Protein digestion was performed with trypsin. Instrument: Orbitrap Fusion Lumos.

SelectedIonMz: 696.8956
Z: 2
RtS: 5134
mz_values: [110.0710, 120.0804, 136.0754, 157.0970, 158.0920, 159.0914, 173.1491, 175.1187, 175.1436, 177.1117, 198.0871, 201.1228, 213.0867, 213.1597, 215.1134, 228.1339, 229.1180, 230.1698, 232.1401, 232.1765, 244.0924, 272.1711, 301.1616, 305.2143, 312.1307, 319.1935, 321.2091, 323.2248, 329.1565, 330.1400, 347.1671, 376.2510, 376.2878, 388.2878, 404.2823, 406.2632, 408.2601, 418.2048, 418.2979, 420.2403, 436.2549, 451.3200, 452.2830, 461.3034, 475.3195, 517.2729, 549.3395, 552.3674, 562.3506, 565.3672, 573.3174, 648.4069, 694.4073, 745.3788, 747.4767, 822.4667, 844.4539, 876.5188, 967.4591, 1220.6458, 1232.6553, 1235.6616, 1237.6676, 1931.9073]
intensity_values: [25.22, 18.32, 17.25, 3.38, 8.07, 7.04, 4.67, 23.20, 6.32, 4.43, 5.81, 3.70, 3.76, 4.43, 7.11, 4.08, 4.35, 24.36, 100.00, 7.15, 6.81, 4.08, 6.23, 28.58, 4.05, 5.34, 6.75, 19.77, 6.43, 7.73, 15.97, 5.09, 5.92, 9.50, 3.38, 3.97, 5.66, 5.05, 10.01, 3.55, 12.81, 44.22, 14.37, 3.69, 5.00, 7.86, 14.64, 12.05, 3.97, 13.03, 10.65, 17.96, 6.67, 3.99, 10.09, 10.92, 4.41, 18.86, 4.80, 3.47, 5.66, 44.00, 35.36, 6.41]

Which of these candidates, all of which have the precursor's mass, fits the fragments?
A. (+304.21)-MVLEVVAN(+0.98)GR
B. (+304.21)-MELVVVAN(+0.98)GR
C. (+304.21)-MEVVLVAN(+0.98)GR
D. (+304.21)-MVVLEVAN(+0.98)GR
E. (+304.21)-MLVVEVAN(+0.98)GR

The answer is E.

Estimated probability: 0.99
Fragment annotation: y1-NH3 = 158.0920, y1 = 175.1187, y2-NH3 = 215.1134, y2 = 232.1401, int(AN(+0.98)G) = 244.0924, cleaved tag = 305.2143, y3-H2O = 329.1565, y3-NH3 = 330.1400, y3 = 347.1671, a1 = 408.2601, y4 = 418.2048, b1 = 436.2549, y5 = 517.2729, b2 = 549.3395, b3 = 648.4069, y7 = 745.3788, b4 = 747.4767, y8 = 844.4539, b5 = 876.5188